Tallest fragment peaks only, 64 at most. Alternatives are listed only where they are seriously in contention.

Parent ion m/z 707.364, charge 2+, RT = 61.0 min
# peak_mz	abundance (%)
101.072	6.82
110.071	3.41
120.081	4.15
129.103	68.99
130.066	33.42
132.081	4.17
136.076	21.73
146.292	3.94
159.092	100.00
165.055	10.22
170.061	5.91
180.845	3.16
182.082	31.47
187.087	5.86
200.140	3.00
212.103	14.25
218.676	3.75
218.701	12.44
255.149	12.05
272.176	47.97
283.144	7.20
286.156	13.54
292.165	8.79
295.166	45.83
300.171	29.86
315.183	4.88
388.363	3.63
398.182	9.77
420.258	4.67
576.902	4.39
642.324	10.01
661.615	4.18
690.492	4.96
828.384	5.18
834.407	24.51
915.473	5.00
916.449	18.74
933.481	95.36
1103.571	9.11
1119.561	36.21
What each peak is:
101.072 → imm Q
136.076 → imm Y
159.092 → imm W
182.082 → y1
272.176 → WL-28 internal
286.156 → VW internal
292.165 → b2
295.166 → y2
300.171 → WL internal
420.258 → b3
834.407 → b7
915.473 → b8-18
916.449 → b8-17
933.481 → b8
1119.561 → b9
Assignment: KYKDGNQVWLY - 99%
Monoisotopic mass: 1412.7089 Da | Explained intensity: 66% | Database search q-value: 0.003 | Protein: Histone-lysine N-methyltransferase SETDB1 (SETDB1, Q15047) | Position in protein: 267-277 | Protein's organism: Homo sapiens

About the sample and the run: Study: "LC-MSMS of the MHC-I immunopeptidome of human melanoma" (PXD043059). organism=Homo sapiens. Sample details: extract: MHC class I immunoprecipitated peptides. The peptides went into the measurement without being digested by a protease. Run on orbitrap.